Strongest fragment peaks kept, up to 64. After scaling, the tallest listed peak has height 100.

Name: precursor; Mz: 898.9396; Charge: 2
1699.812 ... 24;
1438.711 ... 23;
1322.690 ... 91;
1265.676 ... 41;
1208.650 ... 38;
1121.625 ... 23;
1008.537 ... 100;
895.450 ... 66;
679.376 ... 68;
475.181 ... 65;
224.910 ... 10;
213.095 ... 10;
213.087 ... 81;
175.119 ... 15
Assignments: 175.119 [y1 +R]; 679.376 [y5]; 895.450 [y7 +TD]; 1008.537 [y8 +I]; 1121.625 [y9 +I]; 1208.650 [y10 +S]; 1265.676 [y11 +G]; 1322.690 [y12 +G]; 1699.812 [y15 +DFD]; 213.087 [b2 +PD]; 475.181 [b4 +FD]
Ranked matches:
- PDFDGGSIITDYLVER - 99%
Formula: C80H121N19O28
Mass error: +1.0 ppm
Matched intensity: 94%
Bonds covered: 10 of 15
Taxon: Mus musculus
Observed mass: 1795.865 Da

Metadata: Species sampled: Mus musculus. The study examines homozygous knock-in mice carrying the myofibrillar myopathy-associated filamin C p.W2711X truncation to uncover mechanisms of sarcomeric lesion formation. Type I and type II fibers were laser-microdissected from soleus muscle of homozygous and wild-type mice and compared by label-free spectral-counting proteomics. Sample conditions: material: soleus muscle fiber sarcoplasm, laser-microdissected; extract: tryptic digest. enzyme=trypsin. Measured on Q Exactive.